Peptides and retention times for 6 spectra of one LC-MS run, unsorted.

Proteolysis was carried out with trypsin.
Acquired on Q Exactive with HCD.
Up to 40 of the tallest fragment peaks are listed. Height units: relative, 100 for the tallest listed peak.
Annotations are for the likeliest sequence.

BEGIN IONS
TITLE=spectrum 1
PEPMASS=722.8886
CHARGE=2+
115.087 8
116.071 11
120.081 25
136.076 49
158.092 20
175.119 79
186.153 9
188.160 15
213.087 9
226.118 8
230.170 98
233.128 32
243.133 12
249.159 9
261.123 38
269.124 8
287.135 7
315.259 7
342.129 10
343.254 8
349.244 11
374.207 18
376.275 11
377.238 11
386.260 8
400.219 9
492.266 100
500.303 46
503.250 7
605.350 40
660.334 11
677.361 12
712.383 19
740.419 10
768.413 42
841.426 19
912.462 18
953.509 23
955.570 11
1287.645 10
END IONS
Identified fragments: 175.119 -> y1+, 677.361 -> y5+, 953.509 -> y7+, 377.238 -> b1+, 492.266 -> b2+, 605.350 -> b3+, 768.413 -> b4+, 158.092 -> y1-NH3+, 287.135 -> y2-NH3+, 400.219 -> y3-NH3+, 660.334 -> y5-NH3+, 349.244 -> a1+, 740.419 -> a4+, 233.128 -> int YP-CO, 243.133 -> int LE, 261.123 -> int YP, 374.207 -> int IYP, 503.250 -> int PYLE, 120.081 -> immonium F, 136.076 -> immonium Y, 230.170 -> intact tag
Best match: [TMT6plex]-FDIYPYLER
Certainty: secure, 99%
RT (min): 105.2

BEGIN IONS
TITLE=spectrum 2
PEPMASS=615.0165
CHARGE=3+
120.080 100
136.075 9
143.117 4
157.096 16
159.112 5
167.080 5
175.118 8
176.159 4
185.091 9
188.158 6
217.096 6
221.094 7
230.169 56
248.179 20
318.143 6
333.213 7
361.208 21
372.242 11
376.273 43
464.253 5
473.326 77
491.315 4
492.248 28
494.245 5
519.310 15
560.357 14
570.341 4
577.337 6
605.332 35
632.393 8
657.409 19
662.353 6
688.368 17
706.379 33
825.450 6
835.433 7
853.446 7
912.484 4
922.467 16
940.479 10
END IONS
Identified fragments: 376.273 -> y1+, 473.326 -> y2+, 560.357 -> y3+, 657.409 -> y4+, 361.208 -> b1+, 492.248 -> b2+, 605.332 -> b3+, 706.379 -> b4+, 853.446 -> b5+, 940.479 -> b6+, 688.368 -> b4-H2O+, 835.433 -> b5-H2O+, 922.467 -> b6-H2O+, 333.213 -> a1+, 464.253 -> a2+, 577.337 -> a3+, 825.450 -> a5+, 912.484 -> a6+, 157.096 -> int PS-CO, 167.080 -> int PS-H2O, 185.091 -> int PS, 120.080 -> immonium F, 230.169 -> intact tag
Best match: [TMT6plex]-MMLTFSVFPSPK[TMT6plex]
Certainty: secure, 99%
RT (min): 114.9

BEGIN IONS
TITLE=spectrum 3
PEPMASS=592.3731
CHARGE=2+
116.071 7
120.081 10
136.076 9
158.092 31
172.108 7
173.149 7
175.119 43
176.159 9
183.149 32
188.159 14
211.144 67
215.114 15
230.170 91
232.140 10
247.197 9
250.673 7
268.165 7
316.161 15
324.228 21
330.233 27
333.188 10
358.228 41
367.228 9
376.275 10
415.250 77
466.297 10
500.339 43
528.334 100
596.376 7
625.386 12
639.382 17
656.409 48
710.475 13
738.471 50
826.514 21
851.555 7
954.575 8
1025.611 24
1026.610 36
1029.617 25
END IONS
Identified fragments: 175.119 -> y1+, 232.140 -> y2+, 333.188 -> y3+, 656.409 -> y6+, 826.514 -> y8+, 358.228 -> b1+, 415.250 -> b2+, 528.334 -> b3+, 625.386 -> b4+, 738.471 -> b5+, 851.555 -> b6+, 158.092 -> y1-NH3+, 215.114 -> y2-NH3+, 316.161 -> y3-NH3+, 639.382 -> y6-NH3+, 330.233 -> a1+, 500.339 -> a3+, 710.475 -> a5+, 183.149 -> int IP-CO, 211.144 -> int IP, 268.165 -> int GIP, 324.228 -> int IPL, 230.170 -> intact tag
Best match: [TMT6plex]-QGIPLITGR
Certainty: secure, 99%
RT (min): 81.4

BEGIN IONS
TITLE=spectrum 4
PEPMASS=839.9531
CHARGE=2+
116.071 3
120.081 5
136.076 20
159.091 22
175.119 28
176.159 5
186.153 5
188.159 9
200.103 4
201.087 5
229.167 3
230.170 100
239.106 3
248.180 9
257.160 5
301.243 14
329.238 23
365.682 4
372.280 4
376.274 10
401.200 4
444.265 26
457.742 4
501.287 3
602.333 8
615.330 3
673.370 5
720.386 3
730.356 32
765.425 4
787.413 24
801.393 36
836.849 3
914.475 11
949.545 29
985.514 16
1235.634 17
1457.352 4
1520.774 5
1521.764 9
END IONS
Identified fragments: 175.119 -> y1+, 765.425 -> y7+, 949.545 -> y9+, 1235.634 -> y12+, 329.238 -> b1+, 444.265 -> b2+, 501.287 -> b3+, 615.330 -> b4+, 730.356 -> b5+, 801.393 -> b6+, 914.475 -> b7+, 985.514 -> b8+, 257.160 -> y2-NH3+, 301.243 -> a1+, 136.076 -> immonium Y, 230.170 -> intact tag
Best match: [TMT6plex]-VDGNDALAVYSAVR
Certainty: secure, 99%
RT (min): 85.5

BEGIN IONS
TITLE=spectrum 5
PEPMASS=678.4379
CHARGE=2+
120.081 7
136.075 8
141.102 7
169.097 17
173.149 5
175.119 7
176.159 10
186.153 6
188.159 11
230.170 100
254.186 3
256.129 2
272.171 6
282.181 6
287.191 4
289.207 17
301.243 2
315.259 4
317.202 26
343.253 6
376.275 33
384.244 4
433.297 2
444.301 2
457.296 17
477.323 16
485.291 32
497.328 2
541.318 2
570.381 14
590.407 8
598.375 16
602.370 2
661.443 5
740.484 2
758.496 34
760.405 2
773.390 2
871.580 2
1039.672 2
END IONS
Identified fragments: 376.275 -> y1+, 477.323 -> y2+, 590.407 -> y3+, 661.443 -> y4+, 758.496 -> y5+, 871.580 -> y6+, 1039.672 -> y8+, 317.202 -> b1+, 485.291 -> b3+, 598.375 -> b4+, 740.484 -> y5-H2O+, 289.207 -> a1+, 457.296 -> a3+, 570.381 -> a4+, 141.102 -> int PA-CO, 169.097 -> int PA, 282.181 -> int PAI, 230.170 -> intact tag
Best match: [TMT6plex]-SPAIPALTK[TMT6plex]
Certainty: secure, 99%
RT (min): 81.4

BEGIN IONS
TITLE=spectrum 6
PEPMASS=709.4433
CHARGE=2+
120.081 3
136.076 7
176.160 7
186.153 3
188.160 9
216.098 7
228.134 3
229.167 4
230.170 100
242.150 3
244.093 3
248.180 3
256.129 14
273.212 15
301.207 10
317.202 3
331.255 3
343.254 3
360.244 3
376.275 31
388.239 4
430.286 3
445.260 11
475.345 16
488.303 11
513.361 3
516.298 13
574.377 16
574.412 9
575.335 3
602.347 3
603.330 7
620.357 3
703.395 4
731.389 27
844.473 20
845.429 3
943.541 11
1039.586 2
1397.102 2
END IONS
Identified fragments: 376.275 -> y1+, 475.345 -> y2+, 574.412 -> y3+, 301.207 -> b1+, 388.239 -> b2+, 445.260 -> b3+, 516.298 -> b4+, 603.330 -> b5+, 731.389 -> b6+, 844.473 -> b7+, 943.541 -> b8+, 273.212 -> a1+, 360.244 -> a2+, 488.303 -> a4+, 575.335 -> a5+, 703.395 -> a6+, 216.098 -> int SQ, 242.150 -> int QL, 230.170 -> intact tag
Best match: [TMT6plex]-ASGASQLVVK[TMT6plex]
Certainty: secure, 99%
RT (min): 65.2